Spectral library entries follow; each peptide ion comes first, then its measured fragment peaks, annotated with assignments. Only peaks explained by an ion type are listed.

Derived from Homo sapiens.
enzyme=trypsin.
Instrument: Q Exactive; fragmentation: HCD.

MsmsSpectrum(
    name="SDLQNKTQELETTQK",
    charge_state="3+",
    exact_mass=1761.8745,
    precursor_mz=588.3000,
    Mz=np.array([129.102, 147.113, 175.071, 203.066, 242.150, 258.144, 316.149, 376.220, 477.267, 522.751, 579.299, 603.320, 606.309, 651.832, 660.342, 715.366, 715.861, 719.391, 724.372, 772.402, 780.913, 787.391, 838.432, 848.433, 959.462, 976.495, 1044.493, 1077.540]),
    ab=np.array([589, 212, 454, 722, 290, 135, 280, 241, 532, 147, 254, 234, 760, 235, 924, 469, 999, 611, 418, 153, 550, 134, 132, 603, 151, 204, 177, 344]),
    annotation=["y1-H2O", "y1", "a2", "b2", "int LQ", "y2-NH3", "b3", "y3", "y4", "b9^2", "b10^2", "y10^2", "y5", "y11-NH3^2", "y11^2", "y12-H2O^2", "y12-NH3^2", "y6", "y12^2", "y13-NH3^2", "y13^2", "b7", "y14^2", "y7", "y8-NH3", "y8", "b9", "y9"]
)
P(correct): 99%